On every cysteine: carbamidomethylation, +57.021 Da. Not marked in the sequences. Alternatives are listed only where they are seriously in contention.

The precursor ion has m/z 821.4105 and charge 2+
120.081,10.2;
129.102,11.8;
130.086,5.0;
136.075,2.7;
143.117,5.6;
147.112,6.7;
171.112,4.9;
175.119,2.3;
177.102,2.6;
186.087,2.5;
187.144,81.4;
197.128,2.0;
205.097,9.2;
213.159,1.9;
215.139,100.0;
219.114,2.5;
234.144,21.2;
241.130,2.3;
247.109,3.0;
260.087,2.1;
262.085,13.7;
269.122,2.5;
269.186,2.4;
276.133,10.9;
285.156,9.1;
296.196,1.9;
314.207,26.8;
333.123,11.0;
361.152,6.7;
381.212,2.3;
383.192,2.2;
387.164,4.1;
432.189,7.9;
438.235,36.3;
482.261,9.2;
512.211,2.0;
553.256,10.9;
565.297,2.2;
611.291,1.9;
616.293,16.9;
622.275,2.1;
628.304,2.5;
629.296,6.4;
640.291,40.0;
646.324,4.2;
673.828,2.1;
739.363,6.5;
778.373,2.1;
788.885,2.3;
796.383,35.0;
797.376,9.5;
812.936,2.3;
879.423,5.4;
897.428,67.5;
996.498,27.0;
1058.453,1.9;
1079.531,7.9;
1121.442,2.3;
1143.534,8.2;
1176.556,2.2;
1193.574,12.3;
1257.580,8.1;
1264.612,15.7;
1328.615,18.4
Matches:
- TLVANM[Oxidation]VTGVSDGFSK [99%]
Mods: oxidation on M6
Calculated monoisotopic mass: 1640.8080 Da
Mass error: -0.9 ppm
Intensity explained: 89%
Source protein: Ribosomal protein L6 (rpl6, G9FI75)
Protein positions: 72-87
Neutral mass: 1640.806 Da
Peak identities: y1 at 147.11 | y2 at 234.14 | y3 at 381.21 | y4 at 438.24 | y5 at 553.26 | y6 at 640.29 | y7 at 739.36 | y8 at 796.38 | y9 at 897.43 | y10 at 996.50 | y11 at 1143.53 | y12 at 1257.58 | y12^2 at 629.30 | y13 at 1328.62 | b2 at 215.14 | b3 at 314.21 | b6 at 646.32 | y1-H2O at 129.10 | y1-NH3 at 130.09 | y8-H2O at 778.37 | y9-H2O at 879.42 | y11-CH4SO at 1079.53 | y12-CH4SO at 1193.57 | y13-CH4SO at 1264.61 | b2-H2O at 197.13 | b3-H2O at 296.20 | b5-NH3 at 482.26 | a2 at 187.14 | internal-VA-CO at 143.12 | internal-VA at 171.11 | internal-GF-CO at 177.10 | internal-AN at 186.09 | internal-GF at 205.10 | internal-LV at 213.16 | internal-M[Oxidation]V-CO at 219.11 | internal-M[Oxidation]V at 247.11 | internal-SDG at 260.09 | internal-NM[Oxidation] at 262.09 | internal-VAN at 285.16 | internal-ANM[Oxidation] at 333.12 | internal-NM[Oxidation]V at 361.15 | internal-VANM[Oxidation] at 432.19 | immonium F at 120.08

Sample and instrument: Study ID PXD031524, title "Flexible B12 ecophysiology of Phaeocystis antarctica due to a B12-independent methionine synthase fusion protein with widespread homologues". The sample material stems from Phaeocystis antarctica. The sample was digested using trypsin. The mass spectrometer was Q Exactive.